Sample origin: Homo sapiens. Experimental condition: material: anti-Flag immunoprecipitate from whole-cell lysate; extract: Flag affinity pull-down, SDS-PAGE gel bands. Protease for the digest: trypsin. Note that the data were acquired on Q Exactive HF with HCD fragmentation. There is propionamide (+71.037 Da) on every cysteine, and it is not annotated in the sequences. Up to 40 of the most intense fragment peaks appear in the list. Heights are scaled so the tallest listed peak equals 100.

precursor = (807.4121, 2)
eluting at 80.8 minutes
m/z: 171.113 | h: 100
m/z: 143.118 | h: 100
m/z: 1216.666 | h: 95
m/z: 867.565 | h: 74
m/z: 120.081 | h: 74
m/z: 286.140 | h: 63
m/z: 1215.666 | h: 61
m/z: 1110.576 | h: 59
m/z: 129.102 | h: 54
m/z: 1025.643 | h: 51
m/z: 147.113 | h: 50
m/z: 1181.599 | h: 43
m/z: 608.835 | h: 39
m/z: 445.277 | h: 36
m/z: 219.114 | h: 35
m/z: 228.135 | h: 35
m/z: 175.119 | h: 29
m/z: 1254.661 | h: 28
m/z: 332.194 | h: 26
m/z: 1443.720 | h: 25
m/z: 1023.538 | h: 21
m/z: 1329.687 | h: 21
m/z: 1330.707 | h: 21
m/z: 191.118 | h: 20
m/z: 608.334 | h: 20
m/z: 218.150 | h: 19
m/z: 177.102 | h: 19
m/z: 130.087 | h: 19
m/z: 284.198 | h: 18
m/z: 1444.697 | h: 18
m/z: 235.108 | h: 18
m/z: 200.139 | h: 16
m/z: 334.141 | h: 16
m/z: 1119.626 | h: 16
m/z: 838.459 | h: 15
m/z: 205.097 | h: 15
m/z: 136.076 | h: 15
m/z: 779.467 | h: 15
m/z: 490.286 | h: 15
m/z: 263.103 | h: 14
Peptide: AVDFASEDIYDKIK
Chance of being right: 99%
Theoretical neutral mass: 1612.7985 Da
Precursor mass error: +6.9 ppm
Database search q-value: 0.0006
Taxon: Homo sapiens
Neutral mass: 1612.810 Da
Peptide ends: one end was not made by the enzyme
Residues whose order the peaks leave open: A1-V2, E7-D8, I9-I13
Interpreted peaks:
147.113  y1
779.467  y6
1023.538  y8
1110.576  y9
1181.599  y10
171.113  b2
286.140  b3
129.102  y1-H2O
130.087  y1-NH3
143.118  a2
191.118  int(FA-CO)
219.114  int(FA)
235.108  int(DF-CO)
263.103  int(DF)
334.141  int(DFA)
120.081  imm(F)
136.076  imm(Y)